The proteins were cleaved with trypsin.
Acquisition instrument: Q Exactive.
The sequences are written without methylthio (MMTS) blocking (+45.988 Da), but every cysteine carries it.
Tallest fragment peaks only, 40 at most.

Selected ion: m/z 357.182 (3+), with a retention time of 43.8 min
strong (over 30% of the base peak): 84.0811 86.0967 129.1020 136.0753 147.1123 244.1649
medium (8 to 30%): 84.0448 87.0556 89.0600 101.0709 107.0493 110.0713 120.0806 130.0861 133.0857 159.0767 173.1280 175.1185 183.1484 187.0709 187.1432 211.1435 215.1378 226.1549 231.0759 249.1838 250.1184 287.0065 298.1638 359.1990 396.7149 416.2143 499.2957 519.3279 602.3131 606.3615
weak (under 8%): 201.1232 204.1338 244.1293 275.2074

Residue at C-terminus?
Lysine, written K.

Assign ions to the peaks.
147.1123	y1 +K
275.2074	y2 +K
519.3279	y4 +PF
606.3615	y5 +S
396.7149	y7²⁺ +GE
129.1020	y1-H2O
130.0861	y1-NH3
359.1990	y6-H2O²⁺
87.0556	a1
250.1184	a2
84.0448	Imm-E-H2O
84.0811	Imm-K-NH3
120.0806	Imm-F
136.0753	Imm-Y

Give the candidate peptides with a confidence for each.
NYGESPFKK (prob. 99%)

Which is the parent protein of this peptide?
General amino acid permease AGP2 (AGP2, P38090), residues 263 to 271.

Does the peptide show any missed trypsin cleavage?
Yes, 1; the enzyme did not cut after K8.

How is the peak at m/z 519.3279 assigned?
That peak, m/z 519.3279, is y4: the last 4 residues (PFKK), charge 1+.